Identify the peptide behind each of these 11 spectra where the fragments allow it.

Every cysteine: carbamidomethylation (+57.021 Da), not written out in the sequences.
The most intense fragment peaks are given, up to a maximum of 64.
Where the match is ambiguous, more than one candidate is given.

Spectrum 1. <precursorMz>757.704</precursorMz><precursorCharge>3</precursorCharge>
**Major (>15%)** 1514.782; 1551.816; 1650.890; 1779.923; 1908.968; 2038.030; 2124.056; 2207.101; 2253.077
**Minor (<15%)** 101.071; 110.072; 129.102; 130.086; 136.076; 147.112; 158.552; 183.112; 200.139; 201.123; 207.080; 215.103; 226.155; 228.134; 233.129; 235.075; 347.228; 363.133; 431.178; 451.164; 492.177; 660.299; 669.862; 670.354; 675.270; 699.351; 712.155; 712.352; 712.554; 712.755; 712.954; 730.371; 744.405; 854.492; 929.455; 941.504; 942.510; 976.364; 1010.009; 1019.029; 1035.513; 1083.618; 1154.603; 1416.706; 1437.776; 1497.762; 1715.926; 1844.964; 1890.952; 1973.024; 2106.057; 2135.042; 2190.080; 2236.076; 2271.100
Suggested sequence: M[Oxidation]SQEEVNVFRLEM[Oxidation]EGITVK
Estimated probability: 99%
Monoisotopic mass: 2270.0923 Da
Fragment assignments:
147.11  y1
347.23  y3
669.86  y11(2+)
1437.78  y12
1551.82  y13
1650.89  y14
1779.92  y15
1908.97  y16
1019.03  y17(2+)
2124.06  y18
235.08  b2
363.13  b3
492.18  b4
129.10  y1-H2O
130.09  y1-NH3
1715.93  y15-CH4SO
1844.96  y16-CH4SO
1890.95  y16-H2O
1973.02  y17-CH4SO
1010.01  y17-H2O(2+)
2106.06  y18-H2O
207.08  a2
2271.10  p
101.07  imm(Q)

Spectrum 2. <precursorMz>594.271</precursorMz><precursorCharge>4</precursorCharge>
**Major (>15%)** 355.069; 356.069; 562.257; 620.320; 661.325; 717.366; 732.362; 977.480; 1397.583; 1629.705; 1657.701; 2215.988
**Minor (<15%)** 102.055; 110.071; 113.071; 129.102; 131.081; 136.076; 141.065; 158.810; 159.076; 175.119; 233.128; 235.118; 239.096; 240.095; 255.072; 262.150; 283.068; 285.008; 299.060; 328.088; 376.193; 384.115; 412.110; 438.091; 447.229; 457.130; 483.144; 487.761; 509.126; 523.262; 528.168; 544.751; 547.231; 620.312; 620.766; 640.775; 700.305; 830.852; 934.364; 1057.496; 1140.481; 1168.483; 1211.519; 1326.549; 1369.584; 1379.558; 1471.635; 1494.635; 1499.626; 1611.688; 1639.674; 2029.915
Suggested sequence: GTGENSTCREPHAPYPPGYQR
Estimated probability: 90%
Monoisotopic mass: 2373.0556 Da
Fragment assignments:
175.12  y1
523.26  y4
620.31  y5
717.37  y6
977.48  y8
2029.92  y17
2215.99  y19
159.08  b2
1326.55  b12
1397.58  b13
1494.64  b14
1657.70  b15
141.07  b2-H2O
1639.67  b15-H2O
131.08  a2
1369.58  a13
1629.71  a15
235.12  int(PH)
547.23  int(TCRE)
102.06  imm(E)
110.07  imm(H)
136.08  imm(Y)

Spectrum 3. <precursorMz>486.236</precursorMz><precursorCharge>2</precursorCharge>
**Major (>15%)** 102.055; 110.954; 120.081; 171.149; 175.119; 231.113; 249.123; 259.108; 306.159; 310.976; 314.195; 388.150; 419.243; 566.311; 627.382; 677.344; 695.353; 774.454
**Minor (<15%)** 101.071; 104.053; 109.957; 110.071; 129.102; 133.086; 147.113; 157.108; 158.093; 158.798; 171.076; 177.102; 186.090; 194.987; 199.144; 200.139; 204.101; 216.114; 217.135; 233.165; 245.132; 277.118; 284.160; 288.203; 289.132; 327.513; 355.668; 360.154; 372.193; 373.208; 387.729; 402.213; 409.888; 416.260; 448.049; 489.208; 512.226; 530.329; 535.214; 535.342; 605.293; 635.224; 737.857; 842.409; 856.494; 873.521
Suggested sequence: EFEFLMR
Estimated probability: 99%
Monoisotopic mass: 970.4582 Da
Fragment assignments:
175.12  y1
306.16  y2
419.24  y3
566.31  y4
695.35  y5
277.12  b2
157.11  y1-H2O
158.09  y1-NH3
289.13  y2-NH3
402.21  y3-NH3
677.34  y5-H2O
259.11  b2-H2O
388.15  b3-H2O
535.21  b4-H2O
102.06  a1
249.12  a2
217.14  int(LM-CO)
245.13  int(LM)
104.05  imm(M)
120.08  imm(F)

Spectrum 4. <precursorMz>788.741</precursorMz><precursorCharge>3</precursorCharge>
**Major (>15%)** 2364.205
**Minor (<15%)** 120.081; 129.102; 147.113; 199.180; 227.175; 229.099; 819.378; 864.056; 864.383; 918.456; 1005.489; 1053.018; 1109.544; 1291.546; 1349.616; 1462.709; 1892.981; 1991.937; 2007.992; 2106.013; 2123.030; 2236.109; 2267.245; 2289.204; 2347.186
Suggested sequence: KLDDSYSEAVRQNEELNLLK
Estimated probability: 90%
Monoisotopic mass: 2363.1969 Da
Fragment assignments:
147.11  y1
1892.98  y16
2007.99  y17
2123.03  y18
2236.11  y19
1991.94  b17
1053.02  b18(2+)
1109.54  b19(2+)
129.10  y1-H2O
2106.01  y18-NH3
2364.21  p

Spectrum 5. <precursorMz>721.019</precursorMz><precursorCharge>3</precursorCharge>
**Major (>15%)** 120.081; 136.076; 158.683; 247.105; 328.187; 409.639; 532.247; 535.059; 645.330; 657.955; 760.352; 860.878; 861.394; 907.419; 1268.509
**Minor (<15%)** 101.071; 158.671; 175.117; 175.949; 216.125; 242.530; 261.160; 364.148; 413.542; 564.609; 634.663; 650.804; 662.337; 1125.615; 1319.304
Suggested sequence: VLDIPGQDSETVFDIQNDR
Estimated probability: 90%
Monoisotopic mass: 2160.0335 Da
Fragment assignments:
175.12  y1
532.25  y4
645.33  y5
760.35  y6
907.42  y7
860.88  y15(2+)
328.19  b3
101.07  imm(Q)
120.08  imm(F)

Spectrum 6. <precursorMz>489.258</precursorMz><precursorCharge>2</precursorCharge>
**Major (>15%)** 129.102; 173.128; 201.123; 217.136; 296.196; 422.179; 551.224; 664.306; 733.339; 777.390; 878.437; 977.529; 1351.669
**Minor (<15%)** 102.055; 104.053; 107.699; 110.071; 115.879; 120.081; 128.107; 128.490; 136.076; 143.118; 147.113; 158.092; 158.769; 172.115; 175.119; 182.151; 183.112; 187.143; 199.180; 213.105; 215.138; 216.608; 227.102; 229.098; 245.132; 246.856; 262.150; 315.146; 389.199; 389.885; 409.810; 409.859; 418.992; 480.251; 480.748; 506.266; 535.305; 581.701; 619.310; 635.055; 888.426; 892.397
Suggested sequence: VTLLECSR
Estimated probability: 99%
Monoisotopic mass: 976.5012 Da
Fragment assignments:
175.12  y1
262.15  y2
422.18  y3
551.22  y4
664.31  y5
777.39  y6
389.20  y6(2+)
878.44  y7
201.12  b2
158.09  y1-NH3
183.11  b2-H2O
296.20  b3-H2O
173.13  a2
480.25  p-H2O(2+)
480.75  p-NH3(2+)
187.14  int(TL-CO)
215.14  int(TL)
102.06  imm(E)

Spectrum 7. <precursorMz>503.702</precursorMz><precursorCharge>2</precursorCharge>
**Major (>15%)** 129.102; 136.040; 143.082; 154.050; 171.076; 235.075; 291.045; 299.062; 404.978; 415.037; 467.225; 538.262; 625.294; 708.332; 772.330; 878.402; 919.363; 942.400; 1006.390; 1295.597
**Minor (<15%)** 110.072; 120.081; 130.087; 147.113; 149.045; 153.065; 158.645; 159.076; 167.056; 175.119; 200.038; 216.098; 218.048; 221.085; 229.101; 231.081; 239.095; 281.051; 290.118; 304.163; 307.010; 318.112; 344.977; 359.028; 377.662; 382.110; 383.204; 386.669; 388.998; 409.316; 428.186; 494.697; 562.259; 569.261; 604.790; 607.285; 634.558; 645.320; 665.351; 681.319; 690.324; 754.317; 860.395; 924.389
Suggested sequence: SM[Oxidation]M[Oxidation]SAYER
Estimated probability: 99%
Monoisotopic mass: 1005.3896 Da
Fragment assignments:
175.12  y1
304.16  y2
467.23  y3
538.26  y4
625.29  y5
772.33  y6
386.67  y6(2+)
919.36  y7
235.08  b2
382.11  b3
607.29  y5-H2O
708.33  y6-CH4SO
754.32  y6-H2O
377.66  y6-H2O(2+)
171.08  b2-CH4SO
318.11  b3-CH4SO
494.70  p-H2O(2+)

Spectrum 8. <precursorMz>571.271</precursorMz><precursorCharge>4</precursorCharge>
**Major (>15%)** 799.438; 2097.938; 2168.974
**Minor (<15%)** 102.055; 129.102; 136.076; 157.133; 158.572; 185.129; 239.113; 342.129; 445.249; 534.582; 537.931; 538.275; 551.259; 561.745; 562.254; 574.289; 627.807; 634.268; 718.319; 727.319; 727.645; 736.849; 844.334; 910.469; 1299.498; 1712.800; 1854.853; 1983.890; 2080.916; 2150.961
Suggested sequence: LANEERDAENPDEPKEGVNR
Estimated probability: 90%
Monoisotopic mass: 2281.0571 Da
Fragment assignments:
445.25  y4
574.29  y5
799.44  y7
627.81  y11(2+)
1854.85  y16
1983.89  y17
2097.94  y18
2168.97  y19
185.13  b2
910.47  y8-H2O
2080.92  y18-NH3
2150.96  y19-H2O
157.13  a2
342.13  int(PDE)
102.06  imm(E)

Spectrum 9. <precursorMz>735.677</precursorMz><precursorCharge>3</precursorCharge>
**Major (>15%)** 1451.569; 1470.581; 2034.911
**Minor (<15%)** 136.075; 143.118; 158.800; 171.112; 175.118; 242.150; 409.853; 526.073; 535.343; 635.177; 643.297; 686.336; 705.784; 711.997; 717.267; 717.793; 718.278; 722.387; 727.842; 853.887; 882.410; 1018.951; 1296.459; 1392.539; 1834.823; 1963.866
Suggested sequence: AVAEEESKGSATYCTVCSKK
Estimated probability: 90%
Monoisotopic mass: 2204.0089 Da
Fragment assignments:
722.39  y6
882.41  y7
1834.82  y16
1963.87  y17
2034.91  y18
712.00  y19(3+)
171.11  b2
242.15  b3
143.12  a2
136.08  imm(Y)

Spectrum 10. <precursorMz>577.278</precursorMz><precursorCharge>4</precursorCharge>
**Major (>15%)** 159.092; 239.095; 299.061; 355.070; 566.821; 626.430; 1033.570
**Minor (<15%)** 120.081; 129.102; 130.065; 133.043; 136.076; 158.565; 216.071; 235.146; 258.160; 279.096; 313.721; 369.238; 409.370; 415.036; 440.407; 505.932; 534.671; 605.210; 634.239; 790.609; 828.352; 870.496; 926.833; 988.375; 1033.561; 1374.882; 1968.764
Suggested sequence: LFHEDGECWVYDEPLLKR
Estimated probability: 90%
Monoisotopic mass: 2305.0838 Da
Fragment assignments:
626.43  y5
313.72  y5(2+)
870.50  y7
1033.57  y8
566.82  y9(2+)
828.35  b7
988.38  b8
369.24  y6-H2O(2+)
279.10  int(YD)
120.08  imm(F)
133.04  imm(C(cam))
136.08  imm(Y)
159.09  imm(W)

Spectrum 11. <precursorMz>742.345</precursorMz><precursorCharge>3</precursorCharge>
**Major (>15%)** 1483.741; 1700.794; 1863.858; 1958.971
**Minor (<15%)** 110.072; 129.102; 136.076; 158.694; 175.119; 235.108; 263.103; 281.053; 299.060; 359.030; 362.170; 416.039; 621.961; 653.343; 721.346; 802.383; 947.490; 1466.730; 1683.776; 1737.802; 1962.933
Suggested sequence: DFVYPSSTRDPSASNGGGSPAR
Estimated probability: 60%
Fragment assignments:
175.12  y1
802.38  y9
1700.79  y18
1863.86  y19
621.96  y19(3+)
1962.93  y20
263.10  b2
362.17  b3
1683.78  y18-NH3
235.11  a2
136.08  imm(Y)

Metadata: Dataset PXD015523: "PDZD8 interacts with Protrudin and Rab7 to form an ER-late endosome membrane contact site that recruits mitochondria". Sample origin: Homo sapiens. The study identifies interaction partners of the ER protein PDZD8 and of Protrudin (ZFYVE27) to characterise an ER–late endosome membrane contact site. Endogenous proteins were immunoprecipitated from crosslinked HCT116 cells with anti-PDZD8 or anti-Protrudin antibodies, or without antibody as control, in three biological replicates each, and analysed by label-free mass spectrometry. Enzyme used for proteolysis: trypsin. The experiment used Q Exactive Plus as its mass spectrometer. Charge deconvolution was applied to those fragments whose charge was readable.